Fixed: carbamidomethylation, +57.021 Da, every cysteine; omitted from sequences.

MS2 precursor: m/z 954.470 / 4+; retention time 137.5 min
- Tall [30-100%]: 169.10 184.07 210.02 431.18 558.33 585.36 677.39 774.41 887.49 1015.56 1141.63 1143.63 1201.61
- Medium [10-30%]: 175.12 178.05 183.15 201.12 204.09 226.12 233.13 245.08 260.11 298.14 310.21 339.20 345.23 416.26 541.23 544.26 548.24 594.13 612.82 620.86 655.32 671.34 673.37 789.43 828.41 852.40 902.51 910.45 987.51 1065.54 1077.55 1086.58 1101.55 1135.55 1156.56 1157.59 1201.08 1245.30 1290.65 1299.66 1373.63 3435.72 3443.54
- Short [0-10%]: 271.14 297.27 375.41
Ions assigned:
175.12  y(1)
345.23  y(3)
416.26  y(4)
541.23  b(5)-17
548.24  int(PYSEA)
558.33  y(6)
671.34  b(6)
673.37  y(7)
774.41  y(8)
887.49  y(9)
910.45  y(18)-18^2
1015.56  y(10)
1086.58  y(11)
1143.63  y(12)
1373.63  b(12)-17
Possible peptides:
  QSLDNLQQYAQTTSQSLAPYSEAFGAQLTDAAAAVR - 0.90
PTMs: none; Formula: C164H256N46O59; Monoisotopic mass: 3813.8446 Da; Explained intensity: 30%; Bond coverage: 11 of 35; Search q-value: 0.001; Protein: Apolipoprotein A-I (APOA1, B5XBH3); Location: 68-103; Taxon: Salmo salar; Specificity: one end was not made by the enzyme; Order not fixed by the main ion series: Q1-L6, Q7-F24, A34-V35

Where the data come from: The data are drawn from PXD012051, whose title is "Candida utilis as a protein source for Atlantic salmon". The material is from Salmo salar. Plasma diluted to 40 µg protein, in-solution trypsin digestion, ZipTip C18 cleanup; nanoLC on 50 cm Acclaim PepMap C18 coupled to Q Exactive, DDA top-10 HCD, label-free MS1 quantification with MaxQuant. Sample conditions: material: blood plasma. The digest was prepared with trypsin. These spectra were measured on Q Exactive.